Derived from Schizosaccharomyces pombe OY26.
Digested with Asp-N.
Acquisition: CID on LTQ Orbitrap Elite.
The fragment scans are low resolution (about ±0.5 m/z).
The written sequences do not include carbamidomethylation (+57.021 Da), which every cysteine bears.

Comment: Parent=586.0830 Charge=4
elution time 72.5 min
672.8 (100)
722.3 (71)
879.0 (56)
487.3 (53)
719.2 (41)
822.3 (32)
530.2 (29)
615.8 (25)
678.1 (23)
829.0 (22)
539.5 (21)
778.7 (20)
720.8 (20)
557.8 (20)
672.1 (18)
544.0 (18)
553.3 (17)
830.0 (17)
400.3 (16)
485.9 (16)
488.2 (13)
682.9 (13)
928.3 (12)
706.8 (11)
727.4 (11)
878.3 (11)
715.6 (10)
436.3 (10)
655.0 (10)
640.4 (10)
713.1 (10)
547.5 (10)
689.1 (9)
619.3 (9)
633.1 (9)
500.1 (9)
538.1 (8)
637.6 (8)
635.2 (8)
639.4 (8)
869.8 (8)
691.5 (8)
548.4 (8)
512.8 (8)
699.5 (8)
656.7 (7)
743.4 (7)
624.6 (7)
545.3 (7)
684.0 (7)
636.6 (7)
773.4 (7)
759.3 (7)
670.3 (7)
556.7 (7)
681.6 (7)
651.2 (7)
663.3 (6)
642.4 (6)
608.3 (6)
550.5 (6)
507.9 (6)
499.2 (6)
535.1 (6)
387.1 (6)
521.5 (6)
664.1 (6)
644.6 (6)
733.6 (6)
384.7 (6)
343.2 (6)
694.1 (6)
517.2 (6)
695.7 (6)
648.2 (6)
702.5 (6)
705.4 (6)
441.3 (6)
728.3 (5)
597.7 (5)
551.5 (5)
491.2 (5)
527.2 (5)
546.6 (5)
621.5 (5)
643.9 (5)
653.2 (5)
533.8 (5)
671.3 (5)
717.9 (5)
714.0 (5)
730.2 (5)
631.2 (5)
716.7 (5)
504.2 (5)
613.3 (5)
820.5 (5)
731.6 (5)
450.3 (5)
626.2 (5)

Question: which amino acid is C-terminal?
R = arginine.

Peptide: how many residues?
22 residues in total.

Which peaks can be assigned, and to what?
y5 487.3
y13++ 672.8
y14++ 722.3
y15++ 778.7
y16++ 822.3
b6 699.5
b9++ 500.1
b15++ 829.0
b15+++ 553.3
b17++ 928.3
b17+++ 619.3
y4 or b3 400.3
y17++ or b16++ 879.0
y5 iso1 488.2

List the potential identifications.
DRKVSLSLVNGPRSFVVSGPAR
Confidence in the match: almost certain

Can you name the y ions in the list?
y5, y13, y14, y15 and y16.

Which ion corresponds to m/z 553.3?
m/z 553.3 is due to b15+++, that is, the first 15 residues (DRKVSLSLVNGPRSF), charge 3+.

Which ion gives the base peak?
The peak at m/z 672.8 comes from y13++, that is, the last 13 residues (NGPRSFVVSGPAR), charge 2+.